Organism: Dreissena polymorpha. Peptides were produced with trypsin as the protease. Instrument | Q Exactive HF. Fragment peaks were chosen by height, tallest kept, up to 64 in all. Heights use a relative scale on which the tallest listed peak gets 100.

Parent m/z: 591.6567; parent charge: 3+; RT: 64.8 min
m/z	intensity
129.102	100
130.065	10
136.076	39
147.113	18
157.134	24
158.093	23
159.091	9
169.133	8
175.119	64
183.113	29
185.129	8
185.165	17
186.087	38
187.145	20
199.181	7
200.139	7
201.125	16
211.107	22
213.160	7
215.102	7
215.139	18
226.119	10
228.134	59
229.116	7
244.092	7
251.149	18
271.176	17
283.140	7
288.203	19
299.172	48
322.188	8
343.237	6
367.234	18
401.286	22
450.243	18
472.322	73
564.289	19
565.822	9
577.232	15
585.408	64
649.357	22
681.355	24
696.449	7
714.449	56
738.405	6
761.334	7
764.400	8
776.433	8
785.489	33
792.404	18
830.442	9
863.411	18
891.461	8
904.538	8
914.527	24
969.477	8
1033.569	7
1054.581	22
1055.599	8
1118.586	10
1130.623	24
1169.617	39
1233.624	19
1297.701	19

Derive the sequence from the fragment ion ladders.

The neutral mass calculated from the precursor m/z 591.6567 and charge 3+ is 1771.948 Da.

y series, read from the C-terminus, starting from water plus a proton (19.018):
y1 175.119: +156.101 = R
y2 288.203: +113.084 = L/I
y3 401.286: +113.083 = L/I
y4 472.322: +71.036 = A
y5 585.408: +113.086 = L/I
y6 714.449: +129.041 = E
y7 785.489: +71.040 = A
y8 914.527: +129.038 = E
y10 1118.586: +204.059 = a gap that fits G + M(+15.99) (order open)
y11 1233.624: +115.038 = D
The whole peptide (MH+) lies 539.33 above the last y ion, matching residues not identified by this step

b series read N-terminus first; origin at a proton (1.007):
b2 228.134: +227.127 = a gap that fits A + R, or L/I + N, or Q + V (order open)
b3 299.172: +71.038 = A

Across the two ladders, b 299.172 to the complement of y 1233.624: 241.17 = a gap that fits K + L/I (order open)

These singly charged ions give only part of the sequence: [227.127]A[241.17]D[204.059]EAELALLR. L = Leu or Ile.

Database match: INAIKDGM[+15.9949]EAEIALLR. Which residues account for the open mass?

IN accounts for the 227.127 gap (calc. 227.127).
IK accounts for the 241.17 gap (calc. 241.179).
GM[+15.9949] accounts for the 204.059 gap (calc. 204.057).
Its calculated mass is 1771.950 Da, and the precursor gives 1771.948.

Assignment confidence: very high, 99%
Explained peaks: AI-CO internal 157.134 | y1-NH3 158.093 | y1 175.119 | AI internal 185.129 | NA internal 186.087 | a2 200.139 | b2-NH3 211.107 | b2 228.134 | a3 271.176 | y2 288.203 | b3 299.172 | y3 401.286 | y4 472.322 | y5 585.408 | y12-CH4SO^2 649.357 | y12^2 681.355 | y6-H2O 696.449 | y6 714.449 | y7 785.489 | y15^2 830.442 | y8 914.527 | y10 1118.586 | y11-CH4SO 1169.617 | y11 1233.624